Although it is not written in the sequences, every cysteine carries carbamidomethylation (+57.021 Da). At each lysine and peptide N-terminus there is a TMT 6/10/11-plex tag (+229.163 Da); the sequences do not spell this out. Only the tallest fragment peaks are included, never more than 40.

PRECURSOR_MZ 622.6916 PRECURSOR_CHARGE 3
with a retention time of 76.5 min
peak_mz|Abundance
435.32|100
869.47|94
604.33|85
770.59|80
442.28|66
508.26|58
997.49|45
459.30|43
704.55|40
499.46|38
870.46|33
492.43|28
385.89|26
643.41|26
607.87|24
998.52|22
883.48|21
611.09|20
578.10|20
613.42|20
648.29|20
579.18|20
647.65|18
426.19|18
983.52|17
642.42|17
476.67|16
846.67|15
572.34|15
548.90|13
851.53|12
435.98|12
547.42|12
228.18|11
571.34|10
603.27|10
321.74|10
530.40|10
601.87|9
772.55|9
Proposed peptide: IDIAQLNPEALGNIR - 0.99
PTMs: only the fixed ones
Elemental formula: C79[13C]4H141N22[15N]O25
Error: -2.3 ppm
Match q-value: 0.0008
Source protein: Borealin (Cdca8, Q8BHX3)
Taxon: Mus musculus
Residues whose order the peaks leave open: I1-I3, G12-I14
Assigned peaks:
385.89 b5++
426.19 y8-H2O++
435.32 y8++
442.28 y4-NH3 or b6++
459.30 y4
492.43 y9++
499.46 b7++
548.90 y10++
571.34 b3
572.34 y5
642.42 b4
643.41 y6
648.29 y12++ or b10++
704.55 b11++
770.59 b5
772.55 y7
846.67 b14++
869.47 y8
870.46 y8 isotope
883.48 b6
983.52 y9
997.49 b7
998.52 b7 isotope

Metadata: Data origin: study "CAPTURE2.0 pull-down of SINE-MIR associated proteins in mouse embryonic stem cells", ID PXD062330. The sample was obtained from Mus musculus. Conditions of this sample: strain: embryonic stem cells; material: cells; extract: CAPTURE2.0 biotin pull-down (biotinylated dCas9 with MIR-targeting sgRNAs). Proteolysis was carried out with trypsin. Instrument used: Orbitrap Eclipse. Fragmentation used: CID. Fragment tolerance: 0.5 m/z.